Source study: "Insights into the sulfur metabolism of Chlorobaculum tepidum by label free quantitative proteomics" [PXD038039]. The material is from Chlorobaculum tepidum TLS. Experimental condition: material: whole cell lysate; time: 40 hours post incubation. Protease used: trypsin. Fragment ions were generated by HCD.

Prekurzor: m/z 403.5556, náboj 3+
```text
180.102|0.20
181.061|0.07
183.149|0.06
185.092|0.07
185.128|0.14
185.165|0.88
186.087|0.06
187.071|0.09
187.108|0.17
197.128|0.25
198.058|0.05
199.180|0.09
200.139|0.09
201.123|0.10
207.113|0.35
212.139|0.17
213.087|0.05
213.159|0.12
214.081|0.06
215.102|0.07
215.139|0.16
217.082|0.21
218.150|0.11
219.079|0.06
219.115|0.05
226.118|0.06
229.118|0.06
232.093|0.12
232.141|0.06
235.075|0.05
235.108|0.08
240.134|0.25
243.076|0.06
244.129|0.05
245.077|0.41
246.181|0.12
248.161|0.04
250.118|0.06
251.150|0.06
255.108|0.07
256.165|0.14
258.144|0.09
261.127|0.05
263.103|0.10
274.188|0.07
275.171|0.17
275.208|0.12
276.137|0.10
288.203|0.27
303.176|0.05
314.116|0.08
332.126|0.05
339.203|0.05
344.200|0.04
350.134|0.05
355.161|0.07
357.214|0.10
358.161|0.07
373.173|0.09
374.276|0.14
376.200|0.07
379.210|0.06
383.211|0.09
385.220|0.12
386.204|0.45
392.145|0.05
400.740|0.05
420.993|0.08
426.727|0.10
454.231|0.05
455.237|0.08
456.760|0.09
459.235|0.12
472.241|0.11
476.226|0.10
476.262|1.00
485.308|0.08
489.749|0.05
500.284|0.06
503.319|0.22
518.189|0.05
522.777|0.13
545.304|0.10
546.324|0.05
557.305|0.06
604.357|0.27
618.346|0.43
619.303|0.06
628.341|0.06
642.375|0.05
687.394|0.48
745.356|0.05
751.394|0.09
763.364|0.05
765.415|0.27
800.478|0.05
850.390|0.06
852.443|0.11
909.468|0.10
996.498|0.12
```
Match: LVSGSFDEKVK
Confidence: 0.99
Modified residues: none
Elemental formula: C54H89N13O18
Bonds covered: 8 of 10
Protein's organism: Chlorobaculum tepidum
Observed mass: 1207.645 Da
Residues the ladder does not order: L1-V2, V10-K11
Interpreted peaks: 246.181 = y_2, 374.276 = y_3, 503.319 = y_4, 618.346 = y_5, 765.415 = y_6, 383.211 = y_6++, 852.443 = y_7, 426.727 = y_7++, 909.468 = y_8, 455.237 = y_8++, 996.498 = y_9, 213.159 = b_2, 357.214 = b_4, 485.308 = y_4-H2O, 489.749 = y_9-H2O++, 339.203 = b_4-H2O, 522.777 = b_10-H2O++, 185.165 = a_2, 214.081 = int. SGS-H2O, 226.118 = int. VSG-H2O, 232.093 = int. SGS, 244.129 = int. VSG, 332.126 = int. SFD-H2O, 350.134 = int. SFD, 355.161 = int. DEK-H2O, 373.173 = int. DEK, 392.145 = int. FDE, 472.241 = int. DEKV
Further peaks fit a co-eluting peptide: VDEIM[+15.9949]KPGFR, 3+, precursor 403.21. Ions: 215.102 = b_2, 379.210 = y_3, 476.262 = y_4, 604.357 = y_5, 751.394 = y_6